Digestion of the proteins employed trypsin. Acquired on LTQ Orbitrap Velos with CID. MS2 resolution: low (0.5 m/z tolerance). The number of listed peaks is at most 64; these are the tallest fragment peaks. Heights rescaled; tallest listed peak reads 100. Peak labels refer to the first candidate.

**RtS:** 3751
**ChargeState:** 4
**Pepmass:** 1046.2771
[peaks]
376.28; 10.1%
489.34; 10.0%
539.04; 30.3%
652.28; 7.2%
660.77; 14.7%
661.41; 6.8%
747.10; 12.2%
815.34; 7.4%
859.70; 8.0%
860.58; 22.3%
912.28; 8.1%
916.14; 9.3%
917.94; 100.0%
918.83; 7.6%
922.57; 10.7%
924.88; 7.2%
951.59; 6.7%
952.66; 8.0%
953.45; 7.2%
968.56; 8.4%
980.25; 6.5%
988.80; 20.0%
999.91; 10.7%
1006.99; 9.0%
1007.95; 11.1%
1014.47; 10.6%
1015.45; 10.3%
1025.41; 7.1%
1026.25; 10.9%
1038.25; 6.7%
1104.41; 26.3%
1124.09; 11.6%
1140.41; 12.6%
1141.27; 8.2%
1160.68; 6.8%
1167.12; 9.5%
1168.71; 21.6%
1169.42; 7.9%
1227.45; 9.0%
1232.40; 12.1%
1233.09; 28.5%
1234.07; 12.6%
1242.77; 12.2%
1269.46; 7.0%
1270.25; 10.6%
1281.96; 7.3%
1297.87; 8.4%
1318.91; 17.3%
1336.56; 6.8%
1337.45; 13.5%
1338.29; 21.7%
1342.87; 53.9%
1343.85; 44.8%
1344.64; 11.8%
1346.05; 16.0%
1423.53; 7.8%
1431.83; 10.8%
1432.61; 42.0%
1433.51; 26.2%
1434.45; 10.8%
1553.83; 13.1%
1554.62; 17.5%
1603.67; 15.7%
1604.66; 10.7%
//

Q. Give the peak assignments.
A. 376.28 -> y1 +K[+229.1629], 539.04 -> y5^2+, 747.10 -> y9^2+, 988.80 -> y13^2+, 1038.25 -> y14^2+ +V, 1140.41 -> y16^2+ +FG, 1318.91 -> y17^2+ +K[+229.1629], 917.94 -> y18^3+ +N, 999.91 -> y20^3+ +MD, 1242.77 -> y26^3+, 1432.61 -> b10, 952.66 -> b12^2+ +NK[+229.1629], 1026.25 -> b13^2+ +F, 1104.41 -> b15^2+ +GV, 1168.71 -> b16^2+ +E, 1232.40 -> b17^2+ +Q, 1346.05 -> b19^2+ +PE, 1431.83 -> b21^2+ +GD, 1553.83 -> b23^2+ +ED, 1169.42 -> b8-NH3, 1336.56 -> b19-H2O^2+

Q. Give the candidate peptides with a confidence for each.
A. [+229.1629]-NIC[+125.0477]EGGEEMDNK[+229.1629]FGVEQPEGDEDLTK[+229.1629]EK[+229.1629] (0.99)

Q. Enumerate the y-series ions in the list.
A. y1, y5, y9, y13, y14, y16, y17, y18, y20 and y26.

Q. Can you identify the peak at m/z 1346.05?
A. mz=1346.05; ion=b19^2+; description=the first 19 residues (NICEGGEEMDNKFGVEQPE), charge 2+

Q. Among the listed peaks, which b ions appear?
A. b10, b12, b13, b15, b16, b17, b19, b21 and b23.

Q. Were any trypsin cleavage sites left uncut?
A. After K12 and K26; 2 in total.